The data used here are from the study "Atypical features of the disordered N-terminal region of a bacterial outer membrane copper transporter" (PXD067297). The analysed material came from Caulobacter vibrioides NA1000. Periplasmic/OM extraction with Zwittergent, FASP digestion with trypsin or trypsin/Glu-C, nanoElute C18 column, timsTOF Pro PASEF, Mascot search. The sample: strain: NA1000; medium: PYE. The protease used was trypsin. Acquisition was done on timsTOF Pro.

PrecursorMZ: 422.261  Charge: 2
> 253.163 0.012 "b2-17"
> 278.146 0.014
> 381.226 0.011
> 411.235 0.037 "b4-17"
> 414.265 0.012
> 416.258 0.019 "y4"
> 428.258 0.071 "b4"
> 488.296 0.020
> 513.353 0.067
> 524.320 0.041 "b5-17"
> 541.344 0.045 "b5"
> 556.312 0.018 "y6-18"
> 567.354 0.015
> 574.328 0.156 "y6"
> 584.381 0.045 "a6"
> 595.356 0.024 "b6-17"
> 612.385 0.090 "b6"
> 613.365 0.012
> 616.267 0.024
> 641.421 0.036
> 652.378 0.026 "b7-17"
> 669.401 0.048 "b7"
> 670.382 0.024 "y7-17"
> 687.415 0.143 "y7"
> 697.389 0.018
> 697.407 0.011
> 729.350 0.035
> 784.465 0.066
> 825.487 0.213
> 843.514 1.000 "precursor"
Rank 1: RLSALAGR (high, 99%)
Mods: none | Molecular formula: C35H66N14O10 | Intensity explained: 76% | Backbone bonds with an ion: 6 of 7 | Species: Caulobacter vibrioides | Measured neutral mass: 842.507 Da | Residues whose order the peaks leave open: S3-A4